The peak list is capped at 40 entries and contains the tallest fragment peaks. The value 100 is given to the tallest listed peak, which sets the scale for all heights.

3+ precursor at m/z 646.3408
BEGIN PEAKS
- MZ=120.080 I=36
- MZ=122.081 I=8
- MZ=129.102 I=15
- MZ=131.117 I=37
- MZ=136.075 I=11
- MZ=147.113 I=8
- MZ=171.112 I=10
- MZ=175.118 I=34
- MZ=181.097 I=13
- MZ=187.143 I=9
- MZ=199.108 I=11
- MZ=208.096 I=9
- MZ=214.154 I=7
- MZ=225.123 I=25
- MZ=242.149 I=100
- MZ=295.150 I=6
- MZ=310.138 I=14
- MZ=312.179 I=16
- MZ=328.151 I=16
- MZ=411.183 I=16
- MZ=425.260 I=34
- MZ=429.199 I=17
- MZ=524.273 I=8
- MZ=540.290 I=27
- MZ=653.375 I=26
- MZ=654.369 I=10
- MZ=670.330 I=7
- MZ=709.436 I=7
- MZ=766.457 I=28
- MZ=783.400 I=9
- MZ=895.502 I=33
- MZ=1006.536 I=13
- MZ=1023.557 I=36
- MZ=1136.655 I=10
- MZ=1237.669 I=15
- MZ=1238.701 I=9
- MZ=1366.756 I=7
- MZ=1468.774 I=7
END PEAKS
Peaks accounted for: y1 +R 175.12; y2 +H 312.18; y3 +L 425.26; y4 +D 540.29; y5 +L 653.38; y6 +L 766.46; y7 +E 895.50; y8 +Q 1023.56; y9 +L 1136.66; y10 +T 1237.67; y11 +E 1366.76; b2 +IQ 242.15; y2-NH3 295.15; y8-NH3 1006.54; b2-NH3 225.12; a2 214.15; PT-CO internal 171.11; PT-H2O internal 181.10; PT internal 199.11; PTE-H2O internal 310.14; PTE internal 328.15; PTET internal 429.20
Candidates:
1. IQMPTETLQELLDLHR (prob. 0.99)
Monoisotopic mass: 1936.0088 Da | Matched intensity: 71% | Bond coverage: 12 of 15 | Precursor neutral mass: 1936.001 Da | Order not fixed by the main ion series: I1-Q2, M3-T5

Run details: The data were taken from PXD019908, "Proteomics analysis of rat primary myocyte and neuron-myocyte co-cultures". The sample originates from Rattus norvegicus. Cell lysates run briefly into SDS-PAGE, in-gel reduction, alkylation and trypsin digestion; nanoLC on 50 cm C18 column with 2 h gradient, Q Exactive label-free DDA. Digestion enzyme: trypsin. Spectrometer: Q Exactive.